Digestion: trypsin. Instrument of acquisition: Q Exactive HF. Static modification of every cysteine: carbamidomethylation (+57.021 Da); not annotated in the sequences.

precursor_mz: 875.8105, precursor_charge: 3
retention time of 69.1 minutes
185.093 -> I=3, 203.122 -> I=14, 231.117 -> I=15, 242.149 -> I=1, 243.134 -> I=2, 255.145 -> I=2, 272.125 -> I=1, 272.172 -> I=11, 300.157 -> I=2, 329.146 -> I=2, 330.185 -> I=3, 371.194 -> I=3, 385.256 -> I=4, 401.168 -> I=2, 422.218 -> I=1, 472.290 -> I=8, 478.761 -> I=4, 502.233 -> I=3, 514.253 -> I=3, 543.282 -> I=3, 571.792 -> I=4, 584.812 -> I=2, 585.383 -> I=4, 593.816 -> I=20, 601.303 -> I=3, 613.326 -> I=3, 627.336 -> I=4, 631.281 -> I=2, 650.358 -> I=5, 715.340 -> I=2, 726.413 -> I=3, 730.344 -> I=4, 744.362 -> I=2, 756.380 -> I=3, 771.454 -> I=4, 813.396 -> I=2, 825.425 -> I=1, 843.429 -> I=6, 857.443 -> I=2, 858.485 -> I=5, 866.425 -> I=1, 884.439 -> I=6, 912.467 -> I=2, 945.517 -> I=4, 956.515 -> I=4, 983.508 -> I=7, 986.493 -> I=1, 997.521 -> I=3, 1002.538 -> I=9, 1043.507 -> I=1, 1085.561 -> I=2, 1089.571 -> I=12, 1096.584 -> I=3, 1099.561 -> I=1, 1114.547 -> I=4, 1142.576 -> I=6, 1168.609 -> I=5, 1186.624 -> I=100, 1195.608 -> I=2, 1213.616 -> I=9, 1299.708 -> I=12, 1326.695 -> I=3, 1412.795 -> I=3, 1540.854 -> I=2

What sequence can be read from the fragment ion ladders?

Taking the precursor at m/z 875.8105 with its charge of 3+, we get a neutral mass of 2624.410 Da.

y ladder, starting at 19.018 for water plus a proton, read from the C-terminus:
y2 272.172: +253.154 = maybe P + R; order not shown
y3 385.256: +113.084 = L/I
y4 472.290: +87.034 = S
y6 771.454: +299.164 = maybe L/I + W; order not shown
y7 858.485: +87.031 = S
y8 945.517: +87.032 = S
y9 1002.538: +57.021 = G
y10 1089.571: +87.033 = S
y11 1186.624: +97.053 = P
y12 1299.708: +113.084 = L/I
y13 1412.795: +113.087 = L/I
y ion 1540.854: +128.059 = maybe Q, or A + G; order not shown
The gap from the last y ion to the whole peptide (MH+) is 1084.56, which corresponds to residues left unassigned

The b-ion series, read from the N-terminus, with a start of 1.007 (one proton):
b2 231.117: +230.110 = maybe E + T, or M + V; order not shown
b3 330.185: +99.068 = V
b5 502.233: +172.048 = maybe D + G; order not shown
b6 601.303: +99.070 = V
b7 730.344: +129.041 = E
b8 843.429: +113.085 = L/I
b9 956.515: +113.086 = L/I
b10 1085.561: +129.046 = E
b11 1142.576: +57.015 = G
b12 1213.616: +71.040 = A
b13 1326.695: +113.079 = L/I

Combined: {230.110}V{172.048}VELLEGALLPSGSS{299.164}SL{253.154}. These steps give only the mass of each gap. L is written for L/I.

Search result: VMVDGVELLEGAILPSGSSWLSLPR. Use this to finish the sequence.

The gap of 230.110 is VM, calculated 230.109.
The gap of 172.048 is DG, calculated 172.048.
The gap of 299.164 is WL, calculated 299.163.
The gap of 253.154 is PR, calculated 253.154.
Whole peptide: calculated 2624.388 Da, measured 2624.410.

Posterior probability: 99%
Ions assigned: 185.093 (internal PS), 203.122 (a2), 231.117 (b2), 242.149 (internal GAI), 243.134 (internal EL), 255.145 (y2-NH3), 272.125 (internal VDG), 272.172 (y2), 300.157 (internal LEG), 329.146 (internal PSGS), 330.185 (b3), 371.194 (internal VDGV), 385.256 (y3), 401.168 (internal DGVE), 472.290 (y4), 502.233 (b5), 584.812 (y11-H2O 2+), 593.816 (y11 2+), 601.303 (b6), 650.358 (y12 2+), 730.344 (b7), 771.454 (y6), 825.425 (b8-H2O), 843.429 (b8), 858.485 (y7), 945.517 (y8), 956.515 (b9), 1002.538 (y9), 1085.561 (b10), 1089.571 (y10), 1142.576 (b11), 1168.609 (y11-H2O), 1186.624 (y11), 1195.608 (b12-H2O), 1213.616 (b12), 1299.708 (y12), 1326.695 (b13), 1412.795 (y13), 1540.854 (y15)